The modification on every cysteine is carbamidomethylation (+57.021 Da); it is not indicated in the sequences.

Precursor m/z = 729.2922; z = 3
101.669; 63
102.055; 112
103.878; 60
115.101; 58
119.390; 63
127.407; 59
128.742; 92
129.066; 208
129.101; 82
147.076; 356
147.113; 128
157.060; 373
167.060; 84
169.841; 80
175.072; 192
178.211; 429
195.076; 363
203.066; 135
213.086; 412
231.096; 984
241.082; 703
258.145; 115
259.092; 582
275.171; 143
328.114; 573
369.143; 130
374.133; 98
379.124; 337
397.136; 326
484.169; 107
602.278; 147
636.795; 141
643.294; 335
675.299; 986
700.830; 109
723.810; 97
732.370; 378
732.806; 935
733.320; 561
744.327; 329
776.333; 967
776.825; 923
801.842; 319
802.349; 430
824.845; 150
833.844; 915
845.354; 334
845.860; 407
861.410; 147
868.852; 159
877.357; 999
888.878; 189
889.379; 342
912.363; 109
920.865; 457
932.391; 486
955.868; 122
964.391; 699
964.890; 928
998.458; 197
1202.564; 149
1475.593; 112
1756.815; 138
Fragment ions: 147.113 is y(1) | 275.171 is y(2) | 732.370 is y(6) | 861.410 is y(7) | 998.458 is y(8) | 1202.564 is y(10) | 675.299 is y(11)²⁺ | 732.806 is y(12)²⁺ | 776.333 is y(13)²⁺ | 833.844 is y(14)²⁺ | 877.357 is y(15)²⁺ | 920.865 is y(16)²⁺ | 964.391 is y(17)²⁺ | 259.092 is b(2) | 129.101 is y(1)-H2O | 258.145 is y(2)-NH3 | 643.294 is y(11)-CH4SO²⁺ | 723.810 is y(12)-H2O²⁺ | 744.327 is y(13)-CH4SO²⁺ | 801.842 is y(14)-CH4SO²⁺ | 824.845 is y(14)-H2O²⁺ | 845.354 is y(15)-CH4SO²⁺ | 868.852 is y(15)-NH3²⁺ | 888.878 is y(16)-CH4SO²⁺ | 912.363 is y(16)-NH3²⁺ | 932.391 is y(17)-CH4SO²⁺ | 955.868 is y(17)-NH3²⁺ | 241.082 is b(2)-H2O | 328.114 is b(3)-H2O | 102.055 is a(1) | 231.096 is a(2) | 147.076 is internal-SS-CO | 157.060 is internal-SS-H2O | 175.072 is internal-SS | 203.066 is internal-SD | 733.320 is y(12)²⁺ isotope | 776.825 is y(13)²⁺ isotope | 802.349 is y(14)-CH4SO²⁺ isotope | 845.860 is y(15)-CH4SO²⁺ isotope | 889.379 is y(16)-CH4SO²⁺ isotope | 964.890 is y(17)²⁺ isotope
Assignment: EESSSDSDM[+15.9949]GFHESQQNQK (0.99)
Elemental formula: C85H128N26O40S | Monoisotopic mass: 2184.8502 Da | Mass error: +2.1 ppm | Explained intensity: 83% | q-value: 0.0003

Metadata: Sample conditions: run type: standard; material: synthetic tryptic peptide pool. Fragmentation: HCD; instrument: Orbitrap Fusion ETD. Source: synthetic peptides.